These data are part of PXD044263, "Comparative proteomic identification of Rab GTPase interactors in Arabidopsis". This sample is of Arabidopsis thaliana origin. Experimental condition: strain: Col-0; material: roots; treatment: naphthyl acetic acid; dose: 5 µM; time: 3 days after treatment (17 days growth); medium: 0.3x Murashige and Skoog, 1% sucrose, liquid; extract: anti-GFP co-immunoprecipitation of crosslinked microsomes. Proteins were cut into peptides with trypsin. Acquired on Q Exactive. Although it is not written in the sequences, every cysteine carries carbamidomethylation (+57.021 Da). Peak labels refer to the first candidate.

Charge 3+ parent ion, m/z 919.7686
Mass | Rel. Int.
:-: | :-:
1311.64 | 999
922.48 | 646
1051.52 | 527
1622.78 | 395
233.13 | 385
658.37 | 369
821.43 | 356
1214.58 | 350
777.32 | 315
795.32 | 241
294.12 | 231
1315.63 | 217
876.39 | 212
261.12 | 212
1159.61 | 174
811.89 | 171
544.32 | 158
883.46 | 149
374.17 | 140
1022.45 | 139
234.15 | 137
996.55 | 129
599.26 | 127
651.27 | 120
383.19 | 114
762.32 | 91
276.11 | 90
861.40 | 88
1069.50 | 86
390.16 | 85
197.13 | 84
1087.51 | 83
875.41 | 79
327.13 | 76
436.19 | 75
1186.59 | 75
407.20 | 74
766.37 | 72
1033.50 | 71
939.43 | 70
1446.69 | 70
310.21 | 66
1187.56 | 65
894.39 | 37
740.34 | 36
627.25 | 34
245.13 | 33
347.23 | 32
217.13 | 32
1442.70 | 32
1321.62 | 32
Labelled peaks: y5 (544.32); y6 (658.37); y7 (821.43); y8 (922.48); y9 (1051.52); y10 (1214.58); y11 (1311.64); y12 (1442.70); b6 (766.37); b9 (1087.51); b10 (1186.59); b11 (1315.63); b12 (1446.69); y9-H2O (1033.50); b9-H2O (1069.50); int(PF-CO) (217.13); int(YP-CO) (233.13); int(PF) (245.13); int(YP) (261.12); int(PFE) (374.17)
Best hit: KTYPFEFSSVEMPYETYNGVNVR 99%
Mods: none
Molecular formula: C126H181N29O39S
Calculated mass: 2756.2792 Da
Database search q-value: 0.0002
Measured neutral mass: 2756.284 Da
Residues whose order the peaks leave open: K1-E6, F7-S9, G19-R23